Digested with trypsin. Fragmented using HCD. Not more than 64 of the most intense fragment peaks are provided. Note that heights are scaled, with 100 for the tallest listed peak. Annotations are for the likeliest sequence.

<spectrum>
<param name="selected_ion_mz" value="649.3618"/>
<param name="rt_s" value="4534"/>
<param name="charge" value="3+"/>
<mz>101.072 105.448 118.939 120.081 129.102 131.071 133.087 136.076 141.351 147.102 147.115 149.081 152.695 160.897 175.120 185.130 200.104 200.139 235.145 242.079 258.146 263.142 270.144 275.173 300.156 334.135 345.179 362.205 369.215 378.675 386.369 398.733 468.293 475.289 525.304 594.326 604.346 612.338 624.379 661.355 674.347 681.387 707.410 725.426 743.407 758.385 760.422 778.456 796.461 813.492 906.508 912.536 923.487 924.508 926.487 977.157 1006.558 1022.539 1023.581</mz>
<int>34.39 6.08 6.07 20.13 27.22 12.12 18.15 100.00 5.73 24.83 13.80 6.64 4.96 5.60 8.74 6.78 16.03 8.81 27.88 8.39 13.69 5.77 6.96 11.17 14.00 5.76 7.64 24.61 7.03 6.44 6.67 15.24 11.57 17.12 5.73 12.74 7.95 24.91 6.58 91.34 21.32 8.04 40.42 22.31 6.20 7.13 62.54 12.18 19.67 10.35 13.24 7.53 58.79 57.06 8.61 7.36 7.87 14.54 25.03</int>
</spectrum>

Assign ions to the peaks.
147.115 = y1, 275.173 = y2, 362.205 = y3, 475.289 = y4, 661.355 = y6, 760.422 = y7, 923.487 = y8, 369.215 = b4, 525.304 = b6, 612.338 = b7, 725.426 = b8, 796.461 = b9, 1023.581 = b11, 129.102 = y1-H2O, 258.146 = y2-NH3, 345.179 = y3-NH3, 594.326 = b7-H2O, 707.410 = b8-H2O, 778.456 = b9-H2O, 906.508 = b10-H2O, 1006.558 = b11-NH3, 185.130 = int. IA, 200.104 = int. AQ, 235.145 = int. VY-CO, 263.142 = int. VY, 300.156 = int. GEL, 101.072 = Imm-Q, 136.076 = Imm-Y

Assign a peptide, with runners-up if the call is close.
  TPIGVGSIAQVYVGELSQK [98%]

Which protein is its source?
ABC1 family protein YPL109C, mitochondrial (YPL109C, Q02981), residues 236 to 254.